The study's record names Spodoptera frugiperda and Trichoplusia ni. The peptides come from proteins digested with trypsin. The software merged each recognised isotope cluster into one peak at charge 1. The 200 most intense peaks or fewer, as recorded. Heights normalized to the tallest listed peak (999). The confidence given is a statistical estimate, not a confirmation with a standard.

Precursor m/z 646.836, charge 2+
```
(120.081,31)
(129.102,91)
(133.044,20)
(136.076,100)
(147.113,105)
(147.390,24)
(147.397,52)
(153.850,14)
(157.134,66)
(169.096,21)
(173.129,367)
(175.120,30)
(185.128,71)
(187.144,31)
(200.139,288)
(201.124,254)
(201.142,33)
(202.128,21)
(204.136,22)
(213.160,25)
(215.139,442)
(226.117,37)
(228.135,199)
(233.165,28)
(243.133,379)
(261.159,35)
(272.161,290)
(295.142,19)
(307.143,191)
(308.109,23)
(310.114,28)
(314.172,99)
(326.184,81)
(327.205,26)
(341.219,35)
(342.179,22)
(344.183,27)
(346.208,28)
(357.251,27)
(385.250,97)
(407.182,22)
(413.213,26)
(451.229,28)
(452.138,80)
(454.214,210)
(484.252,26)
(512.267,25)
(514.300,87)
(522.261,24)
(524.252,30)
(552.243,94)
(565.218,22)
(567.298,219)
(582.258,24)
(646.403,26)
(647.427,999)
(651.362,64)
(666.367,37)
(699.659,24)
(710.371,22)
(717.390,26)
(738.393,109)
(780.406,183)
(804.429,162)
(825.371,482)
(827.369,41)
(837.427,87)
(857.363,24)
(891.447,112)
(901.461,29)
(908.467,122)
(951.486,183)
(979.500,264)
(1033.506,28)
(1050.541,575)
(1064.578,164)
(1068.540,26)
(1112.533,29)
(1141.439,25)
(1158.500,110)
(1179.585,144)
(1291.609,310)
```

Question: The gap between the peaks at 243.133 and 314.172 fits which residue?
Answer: Difference 71.039, in line with alanine (A) (residue mass 71.037).

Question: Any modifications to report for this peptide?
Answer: Yes, it has carbamidomethylation on C10.

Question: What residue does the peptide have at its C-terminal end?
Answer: Lysine, symbol K.

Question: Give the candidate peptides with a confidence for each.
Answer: LEAAQNVLFC(+57.02)K
Probability correct: 99%

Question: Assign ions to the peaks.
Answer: 1050.54 [y_9] | 215.14 [a_2] | 243.13 [b_2] | 979.50 [y_8] | 567.30 [y_4] | 454.21 [y_3] | 307.14 [y_2] | 780.41 [y_6] | 1179.59 [y_10] | 908.47 [y_7] | 891.45 [y_7-NH3] | 147.11 [y_1] | 314.17 [b_3] | 129.10 [y_1-H2O] | 666.37 [y_5] | 120.08 [F immonium] | 1033.51 [y_9-NH3] | 327.21 [internal-NVL] | 413.21 [internal-AQNV] | 342.18 [internal-QNV] | 133.04 [C(cam) immonium]

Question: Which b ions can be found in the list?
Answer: b2 and b3.

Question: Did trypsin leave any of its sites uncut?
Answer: Count: 0.